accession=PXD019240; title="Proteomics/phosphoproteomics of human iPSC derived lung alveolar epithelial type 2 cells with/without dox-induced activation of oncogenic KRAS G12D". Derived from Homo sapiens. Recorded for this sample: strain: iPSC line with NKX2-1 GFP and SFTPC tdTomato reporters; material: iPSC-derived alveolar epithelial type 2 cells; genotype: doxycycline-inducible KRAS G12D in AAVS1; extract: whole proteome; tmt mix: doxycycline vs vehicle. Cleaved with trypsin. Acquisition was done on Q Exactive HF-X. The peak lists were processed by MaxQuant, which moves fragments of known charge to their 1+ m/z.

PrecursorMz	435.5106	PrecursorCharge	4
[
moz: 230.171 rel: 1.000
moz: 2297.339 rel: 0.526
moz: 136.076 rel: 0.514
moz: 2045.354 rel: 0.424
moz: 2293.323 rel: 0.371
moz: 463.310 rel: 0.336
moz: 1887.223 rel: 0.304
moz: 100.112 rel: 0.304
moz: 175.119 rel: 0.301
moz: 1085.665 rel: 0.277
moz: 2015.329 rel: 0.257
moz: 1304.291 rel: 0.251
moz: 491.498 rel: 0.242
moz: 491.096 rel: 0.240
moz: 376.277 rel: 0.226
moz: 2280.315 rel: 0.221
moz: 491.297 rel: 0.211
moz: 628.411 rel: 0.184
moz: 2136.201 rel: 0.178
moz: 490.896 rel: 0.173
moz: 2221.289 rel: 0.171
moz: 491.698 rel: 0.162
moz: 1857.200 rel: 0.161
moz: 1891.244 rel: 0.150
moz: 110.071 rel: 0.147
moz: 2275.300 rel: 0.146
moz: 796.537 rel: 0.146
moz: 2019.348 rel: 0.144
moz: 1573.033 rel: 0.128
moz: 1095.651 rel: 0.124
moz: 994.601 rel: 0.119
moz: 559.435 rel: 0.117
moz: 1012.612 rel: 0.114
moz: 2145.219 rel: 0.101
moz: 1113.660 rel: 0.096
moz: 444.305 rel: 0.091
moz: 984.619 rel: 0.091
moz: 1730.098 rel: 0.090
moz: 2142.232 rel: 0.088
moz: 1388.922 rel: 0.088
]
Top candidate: RK(+229.16)NPVTSTYSK(+229.16)
ID confidence: 99%
Mods: a TMT 6/10/11-plex tag on K2 and a TMT 6/10/11-plex tag on K11; Calculated monoisotopic mass: 1738.0143 Da; Precursor mass error: -0.6 ppm; Order not fixed by the main ion series: R1-N3, P4-S7
Ions assigned: y_1 = 376.277 | y_2 = 463.310 | b_3 = 628.411 | b_7 = 1012.612 | b_8 = 1113.660 | b_7-H2O = 994.601 | b_8-H2O = 1095.651 | a_7 = 984.619 | a_8 = 1085.665 | Y immonium = 136.076 | tag ion = 230.171